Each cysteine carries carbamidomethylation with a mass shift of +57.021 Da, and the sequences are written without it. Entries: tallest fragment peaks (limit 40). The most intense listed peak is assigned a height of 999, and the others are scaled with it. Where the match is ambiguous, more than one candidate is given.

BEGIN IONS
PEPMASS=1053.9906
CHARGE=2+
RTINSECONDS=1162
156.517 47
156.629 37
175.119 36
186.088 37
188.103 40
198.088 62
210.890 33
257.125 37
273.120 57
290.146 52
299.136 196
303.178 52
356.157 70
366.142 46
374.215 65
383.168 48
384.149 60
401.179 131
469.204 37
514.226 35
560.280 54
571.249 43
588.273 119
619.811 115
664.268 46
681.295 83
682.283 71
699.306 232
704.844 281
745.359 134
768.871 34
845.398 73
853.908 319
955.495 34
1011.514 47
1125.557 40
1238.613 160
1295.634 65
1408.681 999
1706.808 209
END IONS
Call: GSAGQP(+15.99)GQP(+15.99)GP(+15.99)P(+15.99)GPIGGAGEAGAR
Probability correct: 40%
Alternative assignments: -
Peak assignments: 1408.68 [y16]; 853.91 [y19++]; 704.84 [y16++]; 699.31 [b8]; 1706.81 [y19]; 299.14 [internal GQP(+15.99)]; 1238.61 [y14]; 745.36 [y9]; 401.18 [b5]; 619.81 [y14++]; 681.30 [b8-H2O]; 845.40 [y19-NH3++]; 682.28 [b8-NH3]; 356.16 [internal GQP(+15.99)G]; 374.22 [y4]; 1295.63 [y15]; 198.09 [b3-H2O]; 384.15 [b5-NH3]; 273.12 [b4]; 560.28 [y6]; 303.18 [y3]; 383.17 [b5-H2O]; 571.25 [b7]; 1125.56 [y13]; 188.10 [a3]; 257.13 [internal AGQ]; 469.20 [internal P(+15.99)GQP(+15.99)G]; 186.09 [internal GQ]; 175.12 [y1]; 514.23 [b6]; 768.87 [y17++]; 955.50 [y11]

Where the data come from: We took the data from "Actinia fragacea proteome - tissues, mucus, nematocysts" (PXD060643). The biological material was derived from Actinia fragacea. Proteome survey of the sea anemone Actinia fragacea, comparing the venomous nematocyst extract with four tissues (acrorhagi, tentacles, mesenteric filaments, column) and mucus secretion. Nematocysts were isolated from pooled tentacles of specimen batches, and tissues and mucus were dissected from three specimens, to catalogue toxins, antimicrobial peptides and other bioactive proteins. Recorded for this sample: extract: SDT buffer protein extract, trypsin digest. Proteolytic enzyme: trypsin. Setup: Q Exactive HF, HCD.